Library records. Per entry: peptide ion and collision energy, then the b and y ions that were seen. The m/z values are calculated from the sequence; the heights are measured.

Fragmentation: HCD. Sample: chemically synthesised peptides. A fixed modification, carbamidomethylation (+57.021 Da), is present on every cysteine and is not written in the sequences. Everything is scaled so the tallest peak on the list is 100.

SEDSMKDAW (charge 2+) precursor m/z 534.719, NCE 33
205.097 46 y1+
217.082 100 b2+
276.134 7 y2+
332.109 19 b3+
419.141 6 b4+
519.256 33 y4+
550.181 2 b5+
650.297 16 y5+
678.276 1 b6+
737.329 23 y6+
793.303 13 b7+
852.356 49 y7+
864.340 14 b8+
981.398 1 y8+

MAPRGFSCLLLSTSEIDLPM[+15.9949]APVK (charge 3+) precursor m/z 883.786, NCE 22
147.113 6 y1+
246.181 2 y2+
343.234 19 y3+
414.271 8 y4+
454.199 4 b8++
510.741 17 b9++
567.283 33 b10++
623.825 30 b11++
658.359 100 y6+
658.842 12 y12++
660.329 6 b6+
667.341 14 b12++
702.358 4 y13++
717.865 3 b13++
747.361 4 b7+
758.900 3 y14++
761.381 4 b14++
771.443 25 y7+
825.903 27 b15++
882.445 24 b16++
886.470 83 y8+
939.958 39 b17++
996.500 23 b18++
999.554 45 y9+
1020.475 13 b9+
1118.544 6 b20++
1128.597 30 y10+
1133.559 30 b10+
1154.063 7 b21++
1215.629 27 y11+
1246.644 27 b11+
1316.677 14 y12+
1333.676 7 b12+
1403.709 21 y13+
1434.723 3 b13+
1516.793 8 y14+
1650.798 3 b15+

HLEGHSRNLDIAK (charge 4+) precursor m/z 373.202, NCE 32
147.113 60 y1+
218.150 37 y2+
251.150 56 b2+
287.640 5 b5++
311.155 5 b8+++
331.234 10 y3+
348.849 7 b9+++
351.865 5 y9+++
380.193 12 b3+
387.192 72 b10+++
409.207 7 b7++
437.214 18 b4+
446.261 7 y4+
458.764 22 y8++
466.228 14 b8++
522.770 8 b9++
527.294 3 y9++
555.804 7 y10++
574.273 3 b5+
580.284 100 b10++
620.326 3 y11++
636.826 4 b11++

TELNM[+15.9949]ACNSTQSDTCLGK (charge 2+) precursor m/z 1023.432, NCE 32
147.113 15 y1+
204.134 92 y2+
231.098 100 b2+
317.218 63 y3+
477.249 66 y4+
578.297 96 y5+
693.324 36 y6+
780.356 87 y7+
1009.462 65 y9+
1096.494 63 y10+
1210.537 23 y11+
1370.568 86 y12+
1441.605 35 y13+

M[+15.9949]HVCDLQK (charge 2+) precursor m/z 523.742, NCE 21
147.113 33 y1+
275.171 14 y2+
285.102 75 b2+
330.117 12 b5++
384.170 62 b3+
386.659 12 b6++
388.255 52 y3+
450.224 18 y7++
503.282 12 y4+
544.201 15 b4+
659.228 55 b5+
663.313 69 y5+
762.381 100 y6+
772.312 30 b6+
899.440 19 y7+
900.370 58 b7+

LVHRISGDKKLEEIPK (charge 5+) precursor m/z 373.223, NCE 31
122.586 5 y2++
147.113 38 y1+
213.160 9 b2+
244.166 100 y2+
253.664 3 b4++
308.171 6 y5++
310.206 2 b5++
350.219 3 b3+
353.722 2 b6++
357.250 5 y3+
364.713 2 y6++
378.896 2 b10+++
439.746 4 b8++
459.605 2 b12+++
486.292 3 y4+
492.808 2 y8++
502.619 8 b13+++
504.963 1 y13+++
506.320 4 b4+
550.649 5 y14+++
567.841 5 b10++
578.832 5 y10++
615.335 6 y5+
728.419 2 y6+
753.425 2 b13++
878.484 3 b8+

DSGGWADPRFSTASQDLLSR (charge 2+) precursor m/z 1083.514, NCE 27
175.119 1 y1+
262.151 1 y2+
488.319 4 y4+
503.188 1 b5+
603.346 1 y5+
689.253 1 b7+
739.392 100 y13++
796.905 1 y14++
818.437 1 y7+
832.424 1 y15++
896.400 1 b17++
982.485 1 y18++
1026.001 7 y19++
1077.553 1 y10+
1224.622 1 y11+
1348.592 1 b13+
1477.776 1 y13+
1678.709 1 b16+
1791.793 1 b17+

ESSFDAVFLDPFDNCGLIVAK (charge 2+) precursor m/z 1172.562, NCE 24
147.113 5 y1+
217.082 1 b2+
218.150 20 y2+
304.114 1 b3+
317.218 23 y3+
430.302 10 y4+
451.182 1 b4+
543.386 1 y5+
566.209 8 b5+
600.408 5 y6+
617.318 1 y11++
637.246 19 b6+
674.832 1 y12++
736.315 41 b7+
760.439 4 y7+
804.908 1 y14++
854.442 1 y15++
874.482 9 y8+
883.383 20 b8+
889.961 1 y16++
989.508 6 y9+
996.467 16 b9+
1021.009 1 y18++
1064.525 1 y19++
1111.494 20 b10+
1136.577 3 y10+
1233.630 100 y11+
1348.657 67 y12+
1355.615 1 b12+
1461.741 32 y13+
1470.642 1 b13+
1584.685 1 b14+
1608.809 60 y14+
1707.877 9 y15+
1778.915 4 y16+
1893.942 1 y17+
1914.821 1 b17+

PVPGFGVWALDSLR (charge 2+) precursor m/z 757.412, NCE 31
175.119 2 y1+
197.128 12 b2+
288.203 1 y2+
294.181 1 b3+
351.203 1 b4+
375.235 9 y3+
430.735 1 y7++
480.269 1 y8++
490.262 4 y4+
498.271 1 b5+
508.780 1 y9++
555.293 1 b6+
582.314 1 y10++
603.346 6 y5+
610.825 1 y11++
654.361 1 b7+
659.351 100 y12++
674.383 13 y6+
708.885 3 y13++
840.440 1 b8+
860.462 25 y7+
911.477 1 b9+
959.531 3 y8+
1016.552 10 y9+
1139.588 1 b11+
1163.621 4 y10+
1220.642 6 y11+
1317.695 20 y12+
1416.763 1 y13+

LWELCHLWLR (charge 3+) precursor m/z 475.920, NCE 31
175.119 27 y1+
288.203 22 y2+
300.171 30 b2+
362.716 26 y5++
429.213 7 b3+
442.732 48 y6++
474.282 62 y3+
499.274 49 y7++
563.795 100 y8++
587.366 59 y4+
656.835 93 y9++
724.425 57 y5+
839.387 9 b6+
884.456 48 y6+
952.471 2 b7+
997.540 30 y7+
1126.583 8 y8+
1138.550 1 b8+